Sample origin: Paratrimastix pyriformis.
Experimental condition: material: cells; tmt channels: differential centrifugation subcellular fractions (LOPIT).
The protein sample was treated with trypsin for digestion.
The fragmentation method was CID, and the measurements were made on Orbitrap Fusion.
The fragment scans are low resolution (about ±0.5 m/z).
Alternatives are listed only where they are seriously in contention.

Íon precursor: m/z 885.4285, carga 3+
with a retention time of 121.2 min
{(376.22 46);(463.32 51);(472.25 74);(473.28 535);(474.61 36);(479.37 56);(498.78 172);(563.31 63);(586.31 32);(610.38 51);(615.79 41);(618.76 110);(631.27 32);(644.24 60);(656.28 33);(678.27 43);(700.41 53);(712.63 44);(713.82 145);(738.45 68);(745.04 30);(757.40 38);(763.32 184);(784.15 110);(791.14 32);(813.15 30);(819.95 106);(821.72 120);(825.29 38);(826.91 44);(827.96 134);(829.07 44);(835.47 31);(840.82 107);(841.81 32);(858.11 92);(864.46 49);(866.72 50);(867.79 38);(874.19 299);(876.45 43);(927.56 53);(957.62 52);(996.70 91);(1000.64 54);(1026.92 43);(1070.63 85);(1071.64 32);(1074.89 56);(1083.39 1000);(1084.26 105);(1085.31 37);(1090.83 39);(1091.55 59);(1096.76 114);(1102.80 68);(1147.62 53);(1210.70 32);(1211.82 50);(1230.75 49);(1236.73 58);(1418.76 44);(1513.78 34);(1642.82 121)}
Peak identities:
* 376.22 = y1 +K[+229.1629]
* 463.32 = y2 +S
* 610.38 = y3 +M[+15.9949]
* 738.45 = y4 +Q
* 1000.64 = y6 +DF
* 1147.62 = y7 +F
* 1091.55 = y16^2
* 473.28 = b2 +[+229.1629]-DQ
* 957.62 = b7
* 1070.63 = b8 +L
* 1230.75 = b9 +C[+57.0215]
* 615.79 = b9^2
* 827.96 = b12^2 +YNF
* 1096.76 = b16^2
* 784.15 = y10-H2O^2
* 1083.39 = y16-NH3^2
* 876.45 = b13-H2O^2
* 840.82 = y11-H2O^2 or y11-NH3^2
* 1071.64 = b8+i
Call: [+229.1629]-DQAGQEVLC[+57.0215]YNFDFQM[+15.9949]SK[+229.1629], almost certain, 99%
Formula: C110[13C]8H178N26[15N]2O37S2
Calculated monoisotopic mass: 2653.2558 Da
Matched intensity: 47%
Backbone bonds with an ion: 10 of 17
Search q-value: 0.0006
Protein match: Phospholipid transfer protein (PAPYR_11687, A0ABQ8U8S9)
Measured neutral mass: 2653.264 Da